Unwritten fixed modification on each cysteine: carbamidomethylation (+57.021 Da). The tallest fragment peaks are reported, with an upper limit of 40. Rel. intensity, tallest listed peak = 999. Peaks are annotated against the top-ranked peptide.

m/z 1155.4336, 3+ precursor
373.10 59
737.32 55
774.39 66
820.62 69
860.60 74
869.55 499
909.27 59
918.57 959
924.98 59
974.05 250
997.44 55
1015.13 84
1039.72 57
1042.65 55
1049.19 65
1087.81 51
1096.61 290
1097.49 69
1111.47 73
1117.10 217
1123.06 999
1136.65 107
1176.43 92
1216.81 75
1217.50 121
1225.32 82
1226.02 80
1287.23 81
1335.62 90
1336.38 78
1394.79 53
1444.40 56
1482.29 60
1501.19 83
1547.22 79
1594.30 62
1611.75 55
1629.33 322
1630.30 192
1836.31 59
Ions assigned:
ion	m/z
y3	373.10
y14-H3PO4^2	737.32
y7	774.39
y15-H3PO4^2	820.62
y15-H2O^2	860.60
y15^2	869.55
y16-H2O^2	909.27
y16^2	918.57
y17-H2O^2 or y17-NH3^2	974.05
b9	1015.13
y19-H2O^2	1087.81
precursor-H3PO4^3	1123.06
y20-H2O^2 or y20-NH3^2	1136.65
y21-H3PO4^2	1176.43
y21^2	1225.32
y23^2	1335.62
y25-H3PO4^2	1394.79
b14	1629.33
b14 isotope	1630.30
Best hit: ASYQETDGYCPDLEPS(+79.97)DS(+79.97)EAEGEGSKETPR (0.45); else ASYQETDGYCPDLEPS(+79.97)DSEAEGEGSKET(+79.97)PR (0.15); else ASYQETDGYCPDLEPS(+79.97)DSEAEGEGS(+79.97)KETPR (0.15); else ASYQETDGYCPDLEPSDS(+79.97)EAEGEGSKET(+79.97)PR (0.05)
Localization is not certain.

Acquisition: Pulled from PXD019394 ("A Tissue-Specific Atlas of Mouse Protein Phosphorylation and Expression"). organism=Mus musculus. Conditions of this sample: run type: fraction series; material: testis; extract: phosphopeptides, SCX-IMAC enrichment; fraction: 5. Protein digestion was performed with trypsin. Fragmentation: CID; instrument: LTQ Orbitrap. Fragment masses are of low resolution, good to about 0.5 m/z.